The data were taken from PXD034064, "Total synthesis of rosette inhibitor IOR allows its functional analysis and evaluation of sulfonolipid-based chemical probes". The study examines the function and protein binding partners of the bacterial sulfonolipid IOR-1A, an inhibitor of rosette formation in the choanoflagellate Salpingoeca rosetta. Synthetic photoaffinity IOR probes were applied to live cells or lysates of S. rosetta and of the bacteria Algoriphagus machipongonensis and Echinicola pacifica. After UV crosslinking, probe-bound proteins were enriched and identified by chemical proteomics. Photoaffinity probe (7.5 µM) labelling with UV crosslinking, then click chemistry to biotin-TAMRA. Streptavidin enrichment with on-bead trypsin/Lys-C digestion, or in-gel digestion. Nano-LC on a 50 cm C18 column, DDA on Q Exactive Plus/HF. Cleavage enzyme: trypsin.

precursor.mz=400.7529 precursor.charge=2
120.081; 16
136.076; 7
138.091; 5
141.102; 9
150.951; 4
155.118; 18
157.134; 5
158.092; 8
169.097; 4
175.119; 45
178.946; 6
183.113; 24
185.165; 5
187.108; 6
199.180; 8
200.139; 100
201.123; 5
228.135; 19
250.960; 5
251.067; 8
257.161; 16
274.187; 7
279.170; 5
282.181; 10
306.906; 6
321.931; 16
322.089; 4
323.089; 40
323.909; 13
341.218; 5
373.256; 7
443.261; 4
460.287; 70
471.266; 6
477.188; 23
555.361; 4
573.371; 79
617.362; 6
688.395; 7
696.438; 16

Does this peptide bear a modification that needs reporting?
No, there is none to report.

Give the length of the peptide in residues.
7 residues in total.

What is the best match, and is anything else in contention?
1. NLISVVR: 0.99

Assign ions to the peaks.
175.119 is y1 | 274.187 is y2 | 373.256 is y3 | 460.287 is y4 | 573.371 is y5 | 228.135 is b2 | 341.218 is b3 | 158.092 is y1-NH3 | 257.161 is y2-NH3 | 443.261 is y4-NH3 | 555.361 is y5-H2O | 200.139 is a2 | 169.097 is internal-SV-H2O | 183.113 is internal-IS-H2O | 187.108 is internal-SV | 201.123 is internal-IS

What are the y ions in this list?
y1, y2, y3, y4 and y5.